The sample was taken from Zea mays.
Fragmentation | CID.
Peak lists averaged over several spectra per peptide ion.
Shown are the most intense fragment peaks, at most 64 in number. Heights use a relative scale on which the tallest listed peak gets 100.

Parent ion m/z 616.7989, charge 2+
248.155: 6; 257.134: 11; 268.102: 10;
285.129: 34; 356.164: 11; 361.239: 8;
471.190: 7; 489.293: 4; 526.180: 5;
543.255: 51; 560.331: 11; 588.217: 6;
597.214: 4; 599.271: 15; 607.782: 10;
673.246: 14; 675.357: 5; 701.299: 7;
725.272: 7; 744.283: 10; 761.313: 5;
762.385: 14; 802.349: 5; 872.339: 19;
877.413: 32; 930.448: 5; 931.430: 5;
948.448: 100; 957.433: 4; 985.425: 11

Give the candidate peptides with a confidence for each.
FHADSDAQLTK
P(correct): 99%

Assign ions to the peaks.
{"y2": 248.155, "a2": 257.134, "b2": 285.129, "b3": 356.164, "y3": 361.239, "b4": 471.190, "y4": 489.293, "y10^2": 543.255, "y5": 560.331, "precursor-H2O^2": 607.782, "b6": 673.246, "y6": 675.357, "b7": 744.283, "y7": 762.385, "b8": 872.339, "y8": 877.413, "y9-NH3": 931.430, "y9": 948.448, "a9": 957.433, "b9": 985.425}